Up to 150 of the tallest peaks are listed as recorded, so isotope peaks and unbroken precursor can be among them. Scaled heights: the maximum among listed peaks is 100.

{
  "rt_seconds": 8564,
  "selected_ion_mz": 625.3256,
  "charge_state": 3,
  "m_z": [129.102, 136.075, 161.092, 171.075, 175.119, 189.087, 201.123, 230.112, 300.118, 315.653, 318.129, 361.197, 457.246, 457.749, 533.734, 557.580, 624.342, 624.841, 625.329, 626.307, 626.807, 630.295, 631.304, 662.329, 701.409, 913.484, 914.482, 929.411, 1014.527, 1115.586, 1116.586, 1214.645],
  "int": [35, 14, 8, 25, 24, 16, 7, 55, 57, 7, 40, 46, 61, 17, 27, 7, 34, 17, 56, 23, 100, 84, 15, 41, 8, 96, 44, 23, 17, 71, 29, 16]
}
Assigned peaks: y_1 (175.12) | y_5 (701.41) | y_7 (913.48) | y_7(2+) (457.25) | y_8 (1014.53) | y_9 (1115.59) | y_10 (1214.65) | b_2 (189.09) | b_3 (318.13) | b_2-18 (171.08) | b_3-18 (300.12) | a_2 (161.09) | precursor(3+) (625.33) | internal-VT (201.12) | internal-TQ (230.11) | immonium Y (136.08) | y_7(2+) iso1 (457.75) | y_7 iso1 (914.48) | y_9 iso1 (1116.59)
Match: TSEITQVTTPDLHLYR - 99%
Monoisotopic mass: 1872.9581 Da
Precursor error: -1.7 ppm
Matched intensity: 59%
Measured neutral mass: 1872.955 Da

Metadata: Taxonomy: Pseudomonas putida KT2440. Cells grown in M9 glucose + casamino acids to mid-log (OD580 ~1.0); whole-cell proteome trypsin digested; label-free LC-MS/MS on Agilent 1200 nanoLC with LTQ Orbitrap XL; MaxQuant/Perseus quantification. Recorded for this sample: strain: PaW85 (KT2440 isogenic); material: whole cells; genotype: rluA deletion; medium: M9 glucose + casamino acids; time: mid-log phase. The protease here was trypsin. Measurements were performed with LTQ Orbitrap XL as the instrument.